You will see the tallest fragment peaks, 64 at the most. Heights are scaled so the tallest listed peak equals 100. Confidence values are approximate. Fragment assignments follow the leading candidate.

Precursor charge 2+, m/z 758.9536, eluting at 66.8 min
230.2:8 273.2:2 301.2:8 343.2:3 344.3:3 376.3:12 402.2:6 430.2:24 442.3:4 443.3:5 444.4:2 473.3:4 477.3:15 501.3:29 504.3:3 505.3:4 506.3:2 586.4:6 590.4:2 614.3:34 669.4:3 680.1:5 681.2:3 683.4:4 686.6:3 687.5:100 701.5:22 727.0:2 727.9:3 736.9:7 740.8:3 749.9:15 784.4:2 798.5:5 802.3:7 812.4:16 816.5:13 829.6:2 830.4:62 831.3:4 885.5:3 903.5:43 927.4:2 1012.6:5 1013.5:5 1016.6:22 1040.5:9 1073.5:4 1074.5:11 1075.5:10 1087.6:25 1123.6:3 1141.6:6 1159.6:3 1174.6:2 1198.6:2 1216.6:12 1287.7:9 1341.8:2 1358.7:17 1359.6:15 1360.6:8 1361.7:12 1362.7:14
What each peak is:
376.3: y1
477.3: y2
590.4: y3
687.5: y4
816.5: y5
903.5: y6
1016.6: y7
1087.6: y8
1216.6: y9
301.2: b1
430.2: b2
501.3: b3
614.3: b4
701.5: b5
830.4: b6
927.4: b7
1040.5: b8
1141.6: b9
669.4: y4-H2O
798.5: y5-H2O
885.5: y6-H2O
443.3: y6-H2O++
1198.6: y9-H2O
683.4: b5-H2O
812.4: b6-H2O
1123.6: b9-H2O
273.2: a1
402.2: a2
473.3: a3
586.4: a4
802.3: a6
1012.6: a8
749.9: precursor-H2O++
831.3: b6 isotope
Peptide: [TMT6plex]-AEALSEPLTK[TMT6plex]
Match confidence: near certain
Mass error: +0.8 ppm
Backbone bonds with an ion: 9 of 9
Protein match: Calpain-7 (CAPN7, Q9Y6W3)
Position in protein: 147-156
Protein's organism: Homo sapiens
Precursor neutral mass: 1515.893 Da

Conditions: The sample derives from Homo sapiens. Conditions of this sample: run type: fraction series; strain: Jurkat; material: cells; health: T-cell acute lymphoblastic leukemia cell line; time: 4 hours; tmt channels: vehicle (DMSO) x3, ALV1 1 µM, ALV2 1 µM; fraction: 6. Proteins were subjected to digestion with trypsin. Measured on Orbitrap Fusion Lumos (CID). Fragments were measured at unit resolution, so match them within 0.5 m/z.